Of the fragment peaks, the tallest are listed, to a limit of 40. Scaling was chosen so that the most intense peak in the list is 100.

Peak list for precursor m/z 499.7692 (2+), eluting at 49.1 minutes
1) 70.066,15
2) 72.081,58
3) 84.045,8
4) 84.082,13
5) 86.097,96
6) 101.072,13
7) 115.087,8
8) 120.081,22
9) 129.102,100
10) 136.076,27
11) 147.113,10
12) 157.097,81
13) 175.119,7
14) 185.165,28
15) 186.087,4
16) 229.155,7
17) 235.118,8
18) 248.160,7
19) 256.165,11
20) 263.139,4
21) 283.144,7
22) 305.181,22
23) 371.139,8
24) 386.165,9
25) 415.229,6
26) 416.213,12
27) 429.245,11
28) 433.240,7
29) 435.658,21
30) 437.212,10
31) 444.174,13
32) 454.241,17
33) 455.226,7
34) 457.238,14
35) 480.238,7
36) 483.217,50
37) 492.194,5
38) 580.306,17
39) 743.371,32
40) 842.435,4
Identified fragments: y1 (147.113) | y2 (248.160) | y3 (305.181) | y4 (433.240) | y5 (580.306) | y6 (743.371) | y7 (842.435) | b1 (157.097) | b2 (256.165) | y4-H2O (415.229) | y4-NH3 (416.213) | a1 (129.102) | internal QG (186.087) | internal VY (263.139) | imm. V (72.081) | imm. Q-NH3 (84.045) | imm. K-NH3 (84.082) | imm. L/I (86.097) | imm. Q (101.072) | imm. F (120.081) | imm. Y (136.076)
Leading candidate: [Carbamyl]-LVYFQGTK [99%]
PTMs: carbamylation on the N-terminus
Formula: C47H71N11O13
Bonds covered: 7 of 7
Source protein: Dipeptidyl peptidase 9 (DPP9, Q86TI2)
Location: 512-519
Taxon: Homo sapiens
Observed mass: 997.524 Da

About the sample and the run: Species: Homo sapiens. Conditions of this sample: material: lung tissue; clinical group: lung squamous cell carcinoma tumor; method: label-free LC-MS/MS, Q Exactive, basic reversed-phase fractionation; fraction: bRPLC fraction 12. The proteins had been digested by trypsin. Tandem mass spectra were obtained by HCD.